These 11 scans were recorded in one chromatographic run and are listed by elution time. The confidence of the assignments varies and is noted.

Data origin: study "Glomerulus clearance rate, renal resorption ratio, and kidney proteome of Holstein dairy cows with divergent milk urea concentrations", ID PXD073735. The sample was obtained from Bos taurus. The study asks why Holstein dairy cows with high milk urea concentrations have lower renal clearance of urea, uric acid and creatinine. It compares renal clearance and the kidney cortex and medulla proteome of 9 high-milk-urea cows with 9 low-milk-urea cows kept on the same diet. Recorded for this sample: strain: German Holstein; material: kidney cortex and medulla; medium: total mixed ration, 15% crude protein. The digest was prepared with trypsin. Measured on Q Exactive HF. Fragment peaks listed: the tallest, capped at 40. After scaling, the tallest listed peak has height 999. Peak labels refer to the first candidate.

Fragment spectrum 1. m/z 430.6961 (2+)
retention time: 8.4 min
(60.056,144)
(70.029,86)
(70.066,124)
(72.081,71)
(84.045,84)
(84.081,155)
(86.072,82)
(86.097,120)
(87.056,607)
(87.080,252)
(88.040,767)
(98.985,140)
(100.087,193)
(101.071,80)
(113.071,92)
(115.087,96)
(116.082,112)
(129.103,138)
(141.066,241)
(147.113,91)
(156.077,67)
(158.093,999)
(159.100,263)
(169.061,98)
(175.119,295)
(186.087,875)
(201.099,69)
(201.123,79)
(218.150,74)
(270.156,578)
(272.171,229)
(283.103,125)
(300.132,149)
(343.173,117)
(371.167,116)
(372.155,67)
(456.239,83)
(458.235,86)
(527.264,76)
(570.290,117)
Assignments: none made
Hits: no peptide assigned
Measured neutral mass: 859.378 Da

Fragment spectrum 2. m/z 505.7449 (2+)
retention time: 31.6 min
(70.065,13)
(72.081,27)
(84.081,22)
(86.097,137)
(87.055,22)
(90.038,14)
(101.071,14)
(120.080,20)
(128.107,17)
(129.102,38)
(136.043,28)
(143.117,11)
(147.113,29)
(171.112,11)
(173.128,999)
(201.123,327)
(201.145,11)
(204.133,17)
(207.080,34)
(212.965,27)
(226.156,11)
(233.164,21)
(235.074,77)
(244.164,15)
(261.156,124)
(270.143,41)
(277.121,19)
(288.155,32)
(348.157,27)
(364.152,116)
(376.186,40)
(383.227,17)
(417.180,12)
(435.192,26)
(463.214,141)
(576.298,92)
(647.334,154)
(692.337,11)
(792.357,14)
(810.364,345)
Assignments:
m/z 147.113: y1
m/z 204.133: y2
m/z 261.156: y3
m/z 376.186: y4
m/z 463.214: y5
m/z 576.298: y6
m/z 647.334: y7
m/z 810.364: y8
m/z 201.123: b2
m/z 364.152: b3
m/z 435.192: b4
m/z 129.102: y1-H2O
m/z 792.357: y8-H2O
m/z 417.180: b4-H2O
m/z 173.128: a2
m/z 207.080: internal-M(+31.99)A-CO
m/z 235.074: internal-M(+31.99)A
m/z 277.121: internal-IM(+31.99)
m/z 348.157: internal-IM(+31.99)A
m/z 84.081: Imm-K-NH3
m/z 86.097: Imm-L/I
Hits:
#1 SIM(+31.99)ALSDGGK, probability 0.90
Molecular formula: C40H71N11O17S; Species: Bos taurus; Measured neutral mass: 1009.475 Da; Stretches of unproven order: S1-I2

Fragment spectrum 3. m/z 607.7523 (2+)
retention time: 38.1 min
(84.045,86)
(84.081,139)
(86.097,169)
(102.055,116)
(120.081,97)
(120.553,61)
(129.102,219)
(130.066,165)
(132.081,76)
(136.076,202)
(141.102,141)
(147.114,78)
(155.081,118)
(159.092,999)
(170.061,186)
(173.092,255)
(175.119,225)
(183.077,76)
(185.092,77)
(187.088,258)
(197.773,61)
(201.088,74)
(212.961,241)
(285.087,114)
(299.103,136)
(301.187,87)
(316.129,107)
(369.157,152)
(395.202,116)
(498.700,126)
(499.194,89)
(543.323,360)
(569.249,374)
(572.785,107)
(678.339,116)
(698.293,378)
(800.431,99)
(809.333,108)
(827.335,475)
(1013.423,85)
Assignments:
m/z 175.119: y1
m/z 395.202: y3
m/z 569.249: y4
m/z 698.293: y5
m/z 827.335: y6
m/z 1013.423: y7
m/z 201.088: b2
m/z 809.333: y6-H2O
m/z 498.700: y7-NH3(2+)
m/z 183.077: b2-H2O
m/z 369.157: b3-H2O
m/z 102.055: a1
m/z 173.092: a2
m/z 316.129: internal-WE
m/z 84.045: Imm-E-H2O
m/z 136.076: Imm-Y
m/z 159.092: Imm-W
Hits:
#1 EAWEEC(+71.04)GYR as its M+1 isotope, probability 0.99
Molecular formula: C52H72N14O18S; Species: Bos taurus; Measured neutral mass: 1213.490 Da (M+1 peak); Stretches of unproven order: E1-A2, G7-Y8

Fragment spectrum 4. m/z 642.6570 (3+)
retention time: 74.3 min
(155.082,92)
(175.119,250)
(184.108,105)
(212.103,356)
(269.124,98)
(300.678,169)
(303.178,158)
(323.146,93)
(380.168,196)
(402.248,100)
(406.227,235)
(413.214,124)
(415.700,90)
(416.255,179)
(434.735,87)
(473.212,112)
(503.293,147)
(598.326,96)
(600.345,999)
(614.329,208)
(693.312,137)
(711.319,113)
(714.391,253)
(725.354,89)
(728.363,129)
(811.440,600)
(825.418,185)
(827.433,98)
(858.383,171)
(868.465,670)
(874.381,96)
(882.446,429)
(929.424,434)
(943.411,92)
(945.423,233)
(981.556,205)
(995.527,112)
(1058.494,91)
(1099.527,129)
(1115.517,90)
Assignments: none made
Hits: none found
Measured neutral mass: 1924.949 Da

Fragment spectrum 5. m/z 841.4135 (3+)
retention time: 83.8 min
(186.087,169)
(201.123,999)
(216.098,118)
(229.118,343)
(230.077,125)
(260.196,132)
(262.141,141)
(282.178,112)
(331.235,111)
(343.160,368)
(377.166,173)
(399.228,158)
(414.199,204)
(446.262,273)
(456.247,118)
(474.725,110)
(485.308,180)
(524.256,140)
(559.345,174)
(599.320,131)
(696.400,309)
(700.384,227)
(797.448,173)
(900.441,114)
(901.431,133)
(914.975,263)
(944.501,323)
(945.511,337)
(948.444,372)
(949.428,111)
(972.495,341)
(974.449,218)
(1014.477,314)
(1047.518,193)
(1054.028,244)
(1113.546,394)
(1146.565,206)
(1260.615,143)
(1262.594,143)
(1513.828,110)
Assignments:
m/z 260.196: y2
m/z 331.235: y3
m/z 446.262: y4
m/z 559.345: y5
m/z 696.400: y6
m/z 797.448: y7
m/z 399.228: y7(2+)
m/z 948.444: y8
m/z 474.725: y8(2+)
m/z 1047.518: y9
m/z 524.256: y9(2+)
m/z 1262.594: y11
m/z 599.320: b6
m/z 900.441: b9
m/z 1014.477: b10
m/z 1113.546: b11
m/z 1260.615: b12
m/z 414.199: internal-VNAE
Hits:
#1 KVNAEGSVDNVFSQVC(+47.98)THLDALK, probability 0.90
Molecular formula: C106H172N30O39S; Species: Bos taurus; Measured neutral mass: 2521.219 Da; Stretches of unproven order: K1-G6, S7-D9, S13-Q14, L22-K23

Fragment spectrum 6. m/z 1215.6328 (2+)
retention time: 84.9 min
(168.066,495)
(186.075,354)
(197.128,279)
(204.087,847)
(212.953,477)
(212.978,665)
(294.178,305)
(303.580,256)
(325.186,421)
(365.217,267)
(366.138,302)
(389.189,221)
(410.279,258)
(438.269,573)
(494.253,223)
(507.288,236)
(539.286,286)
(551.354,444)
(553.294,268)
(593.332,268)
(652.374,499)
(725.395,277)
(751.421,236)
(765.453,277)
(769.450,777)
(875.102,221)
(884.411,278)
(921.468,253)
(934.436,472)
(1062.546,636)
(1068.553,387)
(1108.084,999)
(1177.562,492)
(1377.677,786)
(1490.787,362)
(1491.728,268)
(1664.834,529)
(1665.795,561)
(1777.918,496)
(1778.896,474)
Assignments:
m/z 294.178: y2
m/z 365.217: y3
m/z 494.253: y4
m/z 593.332: y5
m/z 934.436: y8
m/z 1062.546: y9
m/z 1177.562: y10
m/z 1377.677: y12
m/z 1490.787: y13
m/z 1664.834: y14
m/z 1777.918: y15
m/z 1108.084: y20(2+)
m/z 539.286: b6
m/z 652.374: b7
m/z 765.453: b8
m/z 1068.553: b20(2+)
m/z 197.128: internal-VP
m/z 325.186: internal-PVGA
m/z 389.189: internal-C(+71.04)IT
m/z 438.269: internal-PVGAI
m/z 551.354: internal-PVGAII
Hits:
#1 DVPVGAIIC(+71.04)ITVDKPEDVEAFK as its M+1 isotope, probability 0.99
Molecular formula: C109H177N25O35S; Species: Bos taurus; Measured neutral mass: 2429.251 Da (M+1 peak); Stretches of unproven order: D1-V2, P3-A6, T11-V12, P15-D17, F21-K22

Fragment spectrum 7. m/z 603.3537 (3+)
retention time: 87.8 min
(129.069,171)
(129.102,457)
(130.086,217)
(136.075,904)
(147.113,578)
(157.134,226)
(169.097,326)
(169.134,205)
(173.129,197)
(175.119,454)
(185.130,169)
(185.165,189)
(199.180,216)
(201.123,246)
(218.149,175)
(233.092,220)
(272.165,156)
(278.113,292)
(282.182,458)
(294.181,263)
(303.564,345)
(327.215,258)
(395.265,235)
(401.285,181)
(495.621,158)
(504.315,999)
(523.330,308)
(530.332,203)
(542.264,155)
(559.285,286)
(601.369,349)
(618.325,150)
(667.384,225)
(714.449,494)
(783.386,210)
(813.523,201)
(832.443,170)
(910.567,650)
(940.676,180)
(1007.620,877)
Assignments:
m/z 175.119: y1
m/z 401.285: y3
m/z 530.332: y4
m/z 601.369: y5
m/z 714.449: y6
m/z 813.523: y7
m/z 910.567: y8
m/z 1007.620: y9
m/z 504.315: y9(2+)
m/z 278.113: b2
m/z 559.285: b5
m/z 542.264: b5-NH3
m/z 157.134: internal-AL-CO
m/z 169.097: internal-PA
m/z 185.130: internal-AL
m/z 282.182: internal-PAL
m/z 294.181: internal-PPV
m/z 395.265: internal-PALI
m/z 136.075: Imm-Y
Hits:
#1 YNPALIQPPVIAELIR as its M+1 isotope, probability 0.98
Molecular formula: C85H139N21O22; Species: Bos taurus; Measured neutral mass: 1807.039 Da (M+1 peak); Stretches of unproven order: Y1-N2, P3-L5, I6-Q7

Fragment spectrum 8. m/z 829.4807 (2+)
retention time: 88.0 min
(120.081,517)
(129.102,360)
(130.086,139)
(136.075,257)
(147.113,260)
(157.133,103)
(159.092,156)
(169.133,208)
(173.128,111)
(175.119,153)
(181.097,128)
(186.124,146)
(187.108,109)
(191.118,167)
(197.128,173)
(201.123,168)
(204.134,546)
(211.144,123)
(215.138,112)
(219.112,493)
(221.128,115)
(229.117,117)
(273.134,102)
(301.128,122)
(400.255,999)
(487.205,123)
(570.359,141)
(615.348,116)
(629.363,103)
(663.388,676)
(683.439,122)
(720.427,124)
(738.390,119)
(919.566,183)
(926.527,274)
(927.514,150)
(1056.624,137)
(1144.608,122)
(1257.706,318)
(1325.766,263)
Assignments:
m/z 147.113: y1
m/z 204.134: y2
m/z 400.255: y4
m/z 570.359: y6
m/z 683.439: y7
m/z 919.566: y9
m/z 1056.624: y10
m/z 1325.766: y13
m/z 663.388: y13(2+)
m/z 219.112: b2
m/z 738.390: b7
m/z 1144.608: b11
m/z 1257.706: b12
m/z 629.363: b12(2+)
m/z 129.102: y1-H2O
m/z 130.086: y1-NH3
m/z 186.124: y2-H2O
m/z 187.108: y2-NH3
m/z 191.118: a2
m/z 169.133: internal-PV-CO
m/z 197.128: internal-PV
m/z 211.144: internal-LP
m/z 120.081: Imm-F
Hits:
#1 FALPTAHHVLGLPVGK as its M+1 isotope, probability 0.99
Molecular formula: C79H125N21O18; Species: Bos taurus; Measured neutral mass: 1656.947 Da (M+1 peak); Stretches of unproven order: F1-A2, P4-A6, H8-V9, P13-V14

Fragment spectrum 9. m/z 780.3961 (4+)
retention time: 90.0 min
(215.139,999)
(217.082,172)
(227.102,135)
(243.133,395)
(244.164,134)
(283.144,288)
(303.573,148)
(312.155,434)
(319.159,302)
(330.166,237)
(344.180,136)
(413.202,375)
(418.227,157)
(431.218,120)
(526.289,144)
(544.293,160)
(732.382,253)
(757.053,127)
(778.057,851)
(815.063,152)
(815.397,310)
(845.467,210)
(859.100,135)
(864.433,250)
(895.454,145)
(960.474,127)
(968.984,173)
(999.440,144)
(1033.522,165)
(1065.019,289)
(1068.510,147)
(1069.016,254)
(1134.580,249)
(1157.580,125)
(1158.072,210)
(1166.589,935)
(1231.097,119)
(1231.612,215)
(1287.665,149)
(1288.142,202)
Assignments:
m/z 319.159: y3
m/z 418.227: y4
m/z 999.440: y9
m/z 968.984: y17(2+)
m/z 1068.510: y19(2+)
m/z 1166.589: y21(2+)
m/z 778.057: y21(3+)
m/z 1231.097: y22(2+)
m/z 1287.665: y23(2+)
m/z 215.139: b2
m/z 344.180: b3
m/z 431.218: b4
m/z 544.293: b5
m/z 960.474: y17-NH3(2+)
m/z 1134.580: y21-CH4SO(2+)
m/z 1157.580: y21-H2O(2+)
m/z 1158.072: y21-NH3(2+)
m/z 413.202: b4-H2O
m/z 526.289: b5-H2O
m/z 217.082: internal-ES
m/z 227.102: internal-EP
m/z 243.133: internal-IE
m/z 312.155: internal-IES-H2O
m/z 330.166: internal-IES
m/z 1069.016: y19(2+) isotope
Hits:
#1 TIESILEPVAQQISHLVIM(+15.99)HEEGEVDGK as its M+1 isotope, probability 0.70
#2 TIESILEPVAQ(+0.98)QISHLVIM(+15.99)HEEGEVDGK, probability 0.10
#3 anything else, probability 0.20
Deamidation and a 13C precursor both add about 1 Da.
Measured neutral mass: 3117.555 Da (M+1 peak)

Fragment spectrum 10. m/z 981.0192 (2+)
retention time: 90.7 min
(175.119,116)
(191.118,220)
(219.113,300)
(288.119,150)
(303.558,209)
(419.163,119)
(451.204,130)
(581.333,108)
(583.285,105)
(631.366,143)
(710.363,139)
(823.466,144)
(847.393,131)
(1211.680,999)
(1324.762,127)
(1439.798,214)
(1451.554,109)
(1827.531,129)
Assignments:
m/z 631.366: y5
m/z 1211.680: y10
m/z 1324.762: y11
m/z 1439.798: y12
m/z 219.113: b2
m/z 451.204: b4
m/z 847.393: b8
m/z 191.118: a2
m/z 288.119: internal-TAD
m/z 581.333: internal-PNE(+14.02)LI
Hits:
#1 AFMTADLPNE(+14.02)LIELLEK, probability 0.35
#2 anything else, probability 0.65
Measured neutral mass: 1960.024 Da

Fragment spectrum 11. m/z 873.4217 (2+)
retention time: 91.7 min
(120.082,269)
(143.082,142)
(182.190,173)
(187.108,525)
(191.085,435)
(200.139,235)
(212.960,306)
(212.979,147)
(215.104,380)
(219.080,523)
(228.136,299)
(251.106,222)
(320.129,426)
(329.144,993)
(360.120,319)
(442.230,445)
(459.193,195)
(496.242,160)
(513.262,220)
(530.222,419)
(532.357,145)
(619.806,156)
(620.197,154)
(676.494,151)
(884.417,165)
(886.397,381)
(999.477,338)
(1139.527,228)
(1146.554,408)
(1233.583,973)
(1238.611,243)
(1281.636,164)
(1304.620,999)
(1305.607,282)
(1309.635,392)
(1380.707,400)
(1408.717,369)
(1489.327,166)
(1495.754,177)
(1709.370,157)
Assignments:
m/z 251.106: y2
m/z 886.397: y8
m/z 999.477: y9
m/z 1146.554: y10
m/z 1233.583: y11
m/z 1304.620: y12
m/z 215.104: b2
m/z 329.144: b3
m/z 442.230: b4
m/z 513.262: b5
m/z 1139.527: b10
m/z 1238.611: b11
m/z 1309.635: b12
m/z 1408.717: b13
m/z 1495.754: b14
m/z 320.129: y3-H2O
m/z 496.242: b5-NH3
m/z 187.108: a2
m/z 1380.707: a13
m/z 191.085: internal-SM-CO
m/z 200.139: internal-NL-CO
m/z 219.080: internal-SM
m/z 228.136: internal-NL
m/z 120.082: Imm-F
Hits:
#1 DVNLASFIEQVAVSMT, carrying a sodium ion in place of a proton (+21.982 Da) at an undetermined site, probability 0.90
Species: Bos taurus; Measured neutral mass: 1744.829 Da